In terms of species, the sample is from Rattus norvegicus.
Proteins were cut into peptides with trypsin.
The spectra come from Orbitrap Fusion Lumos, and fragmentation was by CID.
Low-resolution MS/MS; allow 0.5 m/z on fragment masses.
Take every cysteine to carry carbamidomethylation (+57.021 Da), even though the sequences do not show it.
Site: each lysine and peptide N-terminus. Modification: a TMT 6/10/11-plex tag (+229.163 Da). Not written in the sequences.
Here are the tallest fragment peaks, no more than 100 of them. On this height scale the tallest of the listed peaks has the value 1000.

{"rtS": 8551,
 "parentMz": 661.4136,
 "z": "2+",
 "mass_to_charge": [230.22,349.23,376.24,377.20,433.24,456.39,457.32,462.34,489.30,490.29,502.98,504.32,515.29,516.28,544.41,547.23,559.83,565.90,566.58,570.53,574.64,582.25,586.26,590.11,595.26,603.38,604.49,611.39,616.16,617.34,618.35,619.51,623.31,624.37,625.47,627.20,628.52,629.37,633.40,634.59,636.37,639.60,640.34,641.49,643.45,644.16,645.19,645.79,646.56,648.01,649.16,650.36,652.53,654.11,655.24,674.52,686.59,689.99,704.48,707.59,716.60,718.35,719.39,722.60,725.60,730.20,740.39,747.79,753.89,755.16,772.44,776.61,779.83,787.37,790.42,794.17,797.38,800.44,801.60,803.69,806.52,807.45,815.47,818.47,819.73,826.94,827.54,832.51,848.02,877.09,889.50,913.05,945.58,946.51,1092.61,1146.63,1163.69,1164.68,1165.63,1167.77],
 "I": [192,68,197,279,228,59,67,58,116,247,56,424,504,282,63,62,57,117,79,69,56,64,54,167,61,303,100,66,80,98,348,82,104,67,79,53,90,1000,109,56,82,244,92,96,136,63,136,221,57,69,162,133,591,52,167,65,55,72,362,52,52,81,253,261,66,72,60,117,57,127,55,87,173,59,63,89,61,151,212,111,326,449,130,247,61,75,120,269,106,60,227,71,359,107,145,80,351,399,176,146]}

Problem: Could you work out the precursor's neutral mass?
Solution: 1320.813 Da = 2 × (m/z − 1.00728).

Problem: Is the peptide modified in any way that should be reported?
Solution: No reportable modification.

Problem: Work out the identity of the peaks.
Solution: {"349.23": "a1+", "376.24": "y1+", "377.20": "b1+", "433.24": "y2+", "462.34": "a2+", "490.29": "b2+", "504.32": "y3+", "586.26": "y4-NH3+", "603.38": "y4+", "604.49": "y4+ iso1", "618.35": "b3+", "619.51": "b3+ iso1", "652.53": "prec-H2O++", "704.48": "y5+", "719.39": "b4+", "800.44": "b5-H2O+", "815.47": "y6-NH3+", "818.47": "b5+", "832.51": "y6+", "889.50": "b6+", "945.58": "y7+"}

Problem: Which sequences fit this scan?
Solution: FLQTVAGK
P(correct): 99%
Alternative assignments: none

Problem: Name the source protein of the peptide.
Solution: Microsomal triglyceride transfer protein large subunit (Mttp, D4A1W8), residues 242 to 249.

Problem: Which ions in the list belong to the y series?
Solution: y1, y2, y3, y4, y5, y6 and y7.

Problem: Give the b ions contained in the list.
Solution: b1, b2, b3, b4, b5 and b6.